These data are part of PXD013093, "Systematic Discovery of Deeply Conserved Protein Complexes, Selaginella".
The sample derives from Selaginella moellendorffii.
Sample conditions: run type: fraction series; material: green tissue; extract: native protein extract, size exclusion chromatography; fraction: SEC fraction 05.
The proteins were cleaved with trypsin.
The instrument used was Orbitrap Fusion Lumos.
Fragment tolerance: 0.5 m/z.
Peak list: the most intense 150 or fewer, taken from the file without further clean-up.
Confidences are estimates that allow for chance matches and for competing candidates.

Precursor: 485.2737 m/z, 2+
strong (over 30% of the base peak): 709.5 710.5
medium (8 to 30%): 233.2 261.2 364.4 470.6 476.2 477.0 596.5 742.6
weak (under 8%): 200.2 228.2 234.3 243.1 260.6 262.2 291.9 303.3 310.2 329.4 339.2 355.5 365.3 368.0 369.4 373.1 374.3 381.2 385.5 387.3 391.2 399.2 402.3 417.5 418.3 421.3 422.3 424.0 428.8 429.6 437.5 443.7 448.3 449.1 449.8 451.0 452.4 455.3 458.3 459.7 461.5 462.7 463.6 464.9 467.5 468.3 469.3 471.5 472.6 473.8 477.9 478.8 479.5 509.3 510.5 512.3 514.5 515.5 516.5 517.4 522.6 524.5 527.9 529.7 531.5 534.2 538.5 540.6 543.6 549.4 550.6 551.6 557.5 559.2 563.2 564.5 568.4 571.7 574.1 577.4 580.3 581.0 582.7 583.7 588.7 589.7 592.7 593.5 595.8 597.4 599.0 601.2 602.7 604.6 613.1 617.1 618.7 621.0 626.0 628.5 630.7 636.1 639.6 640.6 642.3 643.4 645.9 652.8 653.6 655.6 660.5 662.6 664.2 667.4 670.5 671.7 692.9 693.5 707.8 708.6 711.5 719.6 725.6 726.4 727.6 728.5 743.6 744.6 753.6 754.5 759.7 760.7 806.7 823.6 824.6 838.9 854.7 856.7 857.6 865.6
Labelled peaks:
a2: 233.2
b2: 261.2
y3-NH3: 364.4
y3-NH3 isotope: 365.3
b3: 374.3
y3: 381.2
precursor-H2O²⁺: 476.2
y5: 596.5
y5 isotope: 597.4
y6: 709.5
y6 isotope: 710.5
b7: 823.6
b7 isotope: 824.6
y7: 856.7
y7 isotope: 857.6
Interpretation: LFISQAYK - very strong
Mods: none
Explained intensity: 50%
Precursor neutral mass: 968.533 Da